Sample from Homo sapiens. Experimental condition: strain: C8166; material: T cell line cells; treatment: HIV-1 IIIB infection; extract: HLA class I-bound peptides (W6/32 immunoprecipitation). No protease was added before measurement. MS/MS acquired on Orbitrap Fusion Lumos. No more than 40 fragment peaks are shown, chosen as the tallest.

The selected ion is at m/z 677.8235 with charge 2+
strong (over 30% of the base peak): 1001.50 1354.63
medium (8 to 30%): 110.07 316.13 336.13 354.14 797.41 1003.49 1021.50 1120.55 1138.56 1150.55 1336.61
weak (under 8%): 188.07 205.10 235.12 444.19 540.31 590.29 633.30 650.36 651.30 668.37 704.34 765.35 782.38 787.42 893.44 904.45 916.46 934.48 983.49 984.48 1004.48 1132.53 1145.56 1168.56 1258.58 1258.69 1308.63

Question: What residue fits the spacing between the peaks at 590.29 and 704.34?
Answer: A residue mass of 114.04, that of asparagine (N), matches the observed gap of 114.05.

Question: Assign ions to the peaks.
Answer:
* 205.10 = y1
* 590.29 = y4
* 704.34 = y5
* 904.45 = y7
* 1001.50 = y8
* 1138.56 = y9
* 354.14 = b3
* 765.35 = b7
* 893.44 = b8
* 1021.50 = b9
* 1150.55 = b10
* 316.13 = y2-H2O
* 444.19 = y3-H2O
* 983.49 = y8-H2O
* 984.48 = y8-NH3
* 1120.55 = y9-H2O
* 336.13 = b3-H2O
* 633.30 = b6-H2O
* 1003.49 = b9-H2O
* 1004.48 = b9-NH3
* 1132.53 = b10-H2O
* 1354.63 = precursor
* 235.12 = int. HP
* 540.31 = int. PSINK
* 668.37 = int. PSINKQ
* 110.07 = H immonium

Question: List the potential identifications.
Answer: SEHPSINKQEW (high, 99%)